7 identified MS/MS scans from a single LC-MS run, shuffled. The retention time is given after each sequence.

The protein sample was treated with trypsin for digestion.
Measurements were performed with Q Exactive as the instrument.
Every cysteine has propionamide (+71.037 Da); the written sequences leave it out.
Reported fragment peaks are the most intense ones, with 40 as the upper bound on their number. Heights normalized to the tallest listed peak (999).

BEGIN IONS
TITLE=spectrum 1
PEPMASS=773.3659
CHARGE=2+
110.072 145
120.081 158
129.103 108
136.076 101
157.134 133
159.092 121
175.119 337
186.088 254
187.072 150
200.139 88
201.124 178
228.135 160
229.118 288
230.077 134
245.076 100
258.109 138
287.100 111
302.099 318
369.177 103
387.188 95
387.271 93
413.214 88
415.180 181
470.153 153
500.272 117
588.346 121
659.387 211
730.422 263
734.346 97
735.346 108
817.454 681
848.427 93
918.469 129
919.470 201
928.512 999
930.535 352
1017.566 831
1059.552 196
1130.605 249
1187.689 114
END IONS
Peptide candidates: {"DNGEAMPESLDIVR": 0.99}
Peak assignments:
- 175.119: y1
- 387.271: y3
- 928.512: y8
- 1059.552: y9
- 230.077: b2
- 287.100: b3
- 470.153: b5-NH3
- 258.109: int. GEA
Eluted at 37.5 min

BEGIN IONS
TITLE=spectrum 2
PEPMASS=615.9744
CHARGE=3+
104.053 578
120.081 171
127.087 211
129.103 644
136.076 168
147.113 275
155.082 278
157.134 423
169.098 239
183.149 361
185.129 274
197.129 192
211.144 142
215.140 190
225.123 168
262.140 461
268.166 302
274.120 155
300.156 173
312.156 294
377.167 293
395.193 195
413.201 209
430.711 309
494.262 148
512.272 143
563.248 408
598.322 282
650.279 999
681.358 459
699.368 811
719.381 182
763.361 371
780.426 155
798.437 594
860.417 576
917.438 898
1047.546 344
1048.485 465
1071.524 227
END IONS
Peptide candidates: {"TGKPVDTVMGPLSWDDK": 0.99}
Peak assignments:
- 147.113: y1
- 262.140: y2
- 377.167: y3
- 563.248: y4
- 650.279: y5
- 763.361: y6
- 860.417: y7
- 430.711: y7(2+)
- 917.438: y8
- 1048.485: y9
- 598.322: b6
- 699.368: b7
- 798.437: b8
- 129.103: y1-H2O
- 681.358: b7-H2O
- 780.426: b8-H2O
- 127.087: int. GP-CO
- 155.082: int. GP
- 183.149: int. PL-CO
- 197.129: int. PV
- 211.144: int. PL
- 268.166: int. GPL
- 274.120: int. SW
- 312.156: int. PVD
- 413.201: int. PVDT
- 512.272: int. PVDTV
- 104.053: imm(M)
Eluted at 38.3 min

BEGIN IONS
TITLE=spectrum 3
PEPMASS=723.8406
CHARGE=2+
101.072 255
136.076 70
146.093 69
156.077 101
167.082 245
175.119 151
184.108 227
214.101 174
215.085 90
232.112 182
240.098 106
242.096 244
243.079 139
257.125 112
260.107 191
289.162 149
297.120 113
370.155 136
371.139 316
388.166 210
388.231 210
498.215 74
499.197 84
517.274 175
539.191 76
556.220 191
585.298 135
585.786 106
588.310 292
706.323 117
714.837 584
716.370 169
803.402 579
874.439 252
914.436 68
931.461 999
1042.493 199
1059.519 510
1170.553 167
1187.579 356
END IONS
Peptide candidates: {"QMQQGASQAEVNR": 0.99}
Peak assignments:
- 175.119: y1
- 289.162: y2
- 388.231: y3
- 517.274: y4
- 588.310: y5
- 716.370: y6
- 803.402: y7
- 874.439: y8
- 931.461: y9
- 1059.519: y10
- 1187.579: y11
- 260.107: b2
- 388.166: b3
- 914.436: y9-NH3
- 1042.493: y10-NH3
- 1170.553: y11-NH3
- 242.096: b2-H2O
- 243.079: b2-NH3
- 370.155: b3-H2O
- 371.139: b3-NH3
- 498.215: b4-H2O
- 499.197: b4-NH3
- 556.220: b5-NH3
- 101.072: a1
- 232.112: a2
- 714.837: p-H2O(2+)
- 257.125: int. QQ
Eluted at 15.9 min

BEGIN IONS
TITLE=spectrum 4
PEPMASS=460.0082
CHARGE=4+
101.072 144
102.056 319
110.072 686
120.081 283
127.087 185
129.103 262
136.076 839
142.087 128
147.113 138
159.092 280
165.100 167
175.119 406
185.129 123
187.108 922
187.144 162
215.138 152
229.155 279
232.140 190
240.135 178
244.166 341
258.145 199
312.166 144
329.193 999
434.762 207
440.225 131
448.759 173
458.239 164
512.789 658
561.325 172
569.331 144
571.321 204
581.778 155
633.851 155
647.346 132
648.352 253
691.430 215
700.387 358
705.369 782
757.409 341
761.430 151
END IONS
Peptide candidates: {"IAAHLGHPVQLEIEPGR": 0.99}
Peak assignments:
- 175.119: y1
- 232.140: y2
- 329.193: y3
- 165.100: y3(2+)
- 458.239: y4
- 571.321: y5
- 185.129: b2
- 700.387: b7
- 448.759: b9(2+)
- 512.789: b10(2+)
- 569.331: b11(2+)
- 633.851: b12(2+)
- 312.166: y3-NH3
- 440.225: y4-H2O
- 101.072: imm(Q)
- 102.056: imm(E)
- 110.072: imm(H)
Eluted at 28.4 min

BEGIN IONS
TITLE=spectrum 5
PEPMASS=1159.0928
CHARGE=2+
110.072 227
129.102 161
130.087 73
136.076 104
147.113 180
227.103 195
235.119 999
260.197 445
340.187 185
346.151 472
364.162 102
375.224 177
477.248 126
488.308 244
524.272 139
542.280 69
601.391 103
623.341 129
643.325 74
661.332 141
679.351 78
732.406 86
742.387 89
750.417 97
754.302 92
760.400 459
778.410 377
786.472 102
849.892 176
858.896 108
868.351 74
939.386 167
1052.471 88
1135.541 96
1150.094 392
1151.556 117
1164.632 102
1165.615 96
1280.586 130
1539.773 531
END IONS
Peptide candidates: {"HPEITTVPYDSYQNAILDLK": 0.99}
Peak assignments:
- 147.113: y1
- 260.197: y2
- 375.224: y3
- 488.308: y4
- 601.391: y5
- 786.472: y7
- 1164.632: y10
- 1539.773: y13
- 235.119: b2
- 364.162: b3
- 477.248: b4
- 778.410: b7
- 858.896: b15(2+)
- 129.102: y1-H2O
- 130.087: y1-NH3
- 346.151: b3-H2O
- 661.332: b6-H2O
- 760.400: b7-H2O
- 1135.541: b10-H2O
- 849.892: b15-H2O(2+)
- 750.417: a7
- 1150.094: p-H2O(2+)
- 227.103: int. PE
- 340.187: int. PEI
- 542.280: int. PEITT
- 754.302: int. PYDSYQ
- 110.072: imm(H)
- 136.076: imm(Y)
Eluted at 44.0 min

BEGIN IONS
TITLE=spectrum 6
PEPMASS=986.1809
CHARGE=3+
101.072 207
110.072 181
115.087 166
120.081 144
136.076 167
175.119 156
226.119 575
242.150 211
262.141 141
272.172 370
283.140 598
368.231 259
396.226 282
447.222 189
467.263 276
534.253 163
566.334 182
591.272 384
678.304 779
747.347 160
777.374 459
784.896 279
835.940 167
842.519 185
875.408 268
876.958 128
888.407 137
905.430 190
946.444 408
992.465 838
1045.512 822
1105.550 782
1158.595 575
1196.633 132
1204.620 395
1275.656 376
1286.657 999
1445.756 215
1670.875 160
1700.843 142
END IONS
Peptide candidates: {"LADYFHQAVIQPQGLAVLSQVSGSGQDK": 0.99}
Peak assignments:
- 262.141: y2
- 447.222: y4
- 534.253: y5
- 591.272: y6
- 678.304: y7
- 777.374: y8
- 905.430: y9
- 992.465: y10
- 1105.550: y11
- 1204.620: y12
- 1275.656: y13
- 1445.756: y15
- 1670.875: y17
- 835.940: y17(2+)
- 747.347: b6
- 875.408: b7
- 946.444: b8
- 1045.512: b9
- 1158.595: b10
- 1286.657: b11
- 784.896: b14(2+)
- 876.958: b16(2+)
- 888.407: y9-NH3
- 226.119: int. QP
- 242.150: int. IQ
- 283.140: int. PQG
- 396.226: int. PQGL
- 467.263: int. IQPQ
- 566.334: int. PQGLAV
- 101.072: imm(Q)
- 110.072: imm(H)
- 120.081: imm(F)
- 136.076: imm(Y)
Eluted at 47.8 min

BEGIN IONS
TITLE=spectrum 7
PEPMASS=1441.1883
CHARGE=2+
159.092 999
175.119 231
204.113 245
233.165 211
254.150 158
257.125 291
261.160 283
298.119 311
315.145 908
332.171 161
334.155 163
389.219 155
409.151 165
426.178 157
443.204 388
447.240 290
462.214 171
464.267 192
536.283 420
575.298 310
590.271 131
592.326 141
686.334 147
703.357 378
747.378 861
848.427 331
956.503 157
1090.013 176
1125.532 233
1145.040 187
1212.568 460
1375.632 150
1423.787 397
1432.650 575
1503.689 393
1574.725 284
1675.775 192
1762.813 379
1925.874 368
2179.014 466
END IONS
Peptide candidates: {"LFWQQPGVYSTAAGYSGGYTPNPTYR": 0.99}
Peak assignments:
- 175.119: y1
- 536.283: y4
- 747.378: y6
- 848.427: y7
- 1125.532: y10
- 1212.568: y11
- 1375.632: y12
- 1432.650: y13
- 1503.689: y14
- 1574.725: y15
- 1675.775: y16
- 1762.813: y17
- 1925.874: y18
- 2179.014: y21
- 1090.013: y21(2+)
- 261.160: b2
- 447.240: b3
- 575.298: b4
- 703.357: b5
- 956.503: b8
- 1145.040: y22-H2O(2+)
- 686.334: b5-NH3
- 233.165: a2
- 254.150: int. PGV
- 257.125: int. QQ
- 315.145: int. WQ
- 334.155: int. FW
- 443.204: int. WQQ
- 462.214: int. FWQ
- 590.271: int. FWQQ
- 159.092: imm(W)
Eluted at 45.4 min